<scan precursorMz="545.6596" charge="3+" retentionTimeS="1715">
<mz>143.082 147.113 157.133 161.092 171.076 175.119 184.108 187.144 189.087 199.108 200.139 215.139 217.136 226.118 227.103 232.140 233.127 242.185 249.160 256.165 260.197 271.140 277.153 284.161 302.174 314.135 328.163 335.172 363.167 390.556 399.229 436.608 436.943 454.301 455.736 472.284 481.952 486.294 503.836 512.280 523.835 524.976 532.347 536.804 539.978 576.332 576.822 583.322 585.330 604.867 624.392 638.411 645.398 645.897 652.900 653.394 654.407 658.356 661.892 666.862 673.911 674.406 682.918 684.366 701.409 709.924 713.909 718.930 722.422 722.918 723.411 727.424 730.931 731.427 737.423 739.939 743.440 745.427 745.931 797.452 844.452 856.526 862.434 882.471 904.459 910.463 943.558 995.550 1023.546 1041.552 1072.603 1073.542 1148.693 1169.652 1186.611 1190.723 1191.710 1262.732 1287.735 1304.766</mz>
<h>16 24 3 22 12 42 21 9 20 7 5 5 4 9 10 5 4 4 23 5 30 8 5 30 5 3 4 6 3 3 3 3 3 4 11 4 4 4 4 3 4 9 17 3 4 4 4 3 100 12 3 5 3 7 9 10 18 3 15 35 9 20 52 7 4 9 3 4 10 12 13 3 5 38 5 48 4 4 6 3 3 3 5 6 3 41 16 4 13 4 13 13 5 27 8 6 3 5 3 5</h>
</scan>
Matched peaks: y1 at 175.119, y5 at 638.411, y7++ at 454.301, y8++ at 503.836, y9++ at 532.347, y11++ at 654.407, y11+++ at 436.608, y12++ at 682.918, y13++ at 739.939, b2 at 271.140, b3 at 328.163, b13++ at 730.931, y9-NH3++ at 523.835, y11-NH3++ at 645.897, y12-NH3++ at 674.406, y13-NH3++ at 731.427, b13-NH3++ at 722.422, prec-NH3+++ at 539.978, y11+++ iso1 at 436.943, b13-NH3++ iso1 at 722.918
Suggested sequence: [+57.0215]-VNGPFGVIRPPLRR, probability 80% or none of these, probability 20%
Measured neutral mass: 1633.957 Da

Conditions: Organism(s): Arabidopsis thaliana. Conditions of this sample: strain: Columbia-0; material: germinating seeds; genotype: wild type; extract: total protein, chloroform/methanol precipitation, tryptic digest. Enzyme: trypsin. Setup: Q Exactive HF, HCD.